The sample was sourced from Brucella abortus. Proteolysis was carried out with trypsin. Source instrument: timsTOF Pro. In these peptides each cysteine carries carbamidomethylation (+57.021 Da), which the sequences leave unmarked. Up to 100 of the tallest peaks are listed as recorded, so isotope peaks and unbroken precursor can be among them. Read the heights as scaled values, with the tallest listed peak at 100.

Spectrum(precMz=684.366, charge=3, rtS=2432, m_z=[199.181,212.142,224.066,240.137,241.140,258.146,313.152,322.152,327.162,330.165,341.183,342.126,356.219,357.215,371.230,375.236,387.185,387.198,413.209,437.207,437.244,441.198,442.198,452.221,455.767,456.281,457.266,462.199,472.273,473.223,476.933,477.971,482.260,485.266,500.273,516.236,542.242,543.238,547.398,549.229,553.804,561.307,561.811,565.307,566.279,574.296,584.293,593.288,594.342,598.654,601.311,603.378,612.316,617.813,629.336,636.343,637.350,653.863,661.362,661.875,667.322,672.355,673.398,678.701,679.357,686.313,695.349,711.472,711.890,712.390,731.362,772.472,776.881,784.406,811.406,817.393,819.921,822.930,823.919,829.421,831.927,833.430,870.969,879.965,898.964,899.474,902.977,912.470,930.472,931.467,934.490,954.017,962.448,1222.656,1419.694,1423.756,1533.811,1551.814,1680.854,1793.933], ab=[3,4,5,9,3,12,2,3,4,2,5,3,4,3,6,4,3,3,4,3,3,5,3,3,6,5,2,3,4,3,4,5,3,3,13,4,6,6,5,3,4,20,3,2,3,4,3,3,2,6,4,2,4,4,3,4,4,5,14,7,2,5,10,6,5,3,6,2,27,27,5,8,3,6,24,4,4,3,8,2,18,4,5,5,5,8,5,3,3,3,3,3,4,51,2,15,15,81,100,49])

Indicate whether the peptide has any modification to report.
None.

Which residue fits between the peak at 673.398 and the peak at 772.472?
Between the peaks lies a gap of 99.074, matching valine (V), for which the residue mass is 99.068.

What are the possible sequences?
#1 GSLLEETVTPDHVAQVISR [99%]

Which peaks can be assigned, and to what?
375.236 y3 +ISR, 673.398 y6 +AQV, 772.472 y7 +V, 561.307 y10++ +PDH, 1222.656 y11 +T, 661.362 y12++ +V, 711.890 y13++ +T, 1551.814 y14 +E, 1680.854 y15 +E, 1793.933 y16 +L, 598.654 y16+++, 954.017 y17++ +L, 636.343 y17+++, 258.146 b3 +GSL, 371.230 b4 +L, 500.273 b5 +E, 829.421 b8 +ETV, 930.472 b9 +T, 1533.811 y14-H2O, 831.927 y15-H2O++, 240.137 b3-H2O, 482.260 b5-H2O, 912.470 b9-H2O, 330.165 ETV internal, 356.219 LLE internal, 473.223 LEET internal, 241.140 b3-H2O iso1, 561.811 y10++ iso1, 712.390 y13++ iso1, 931.467 b9 iso1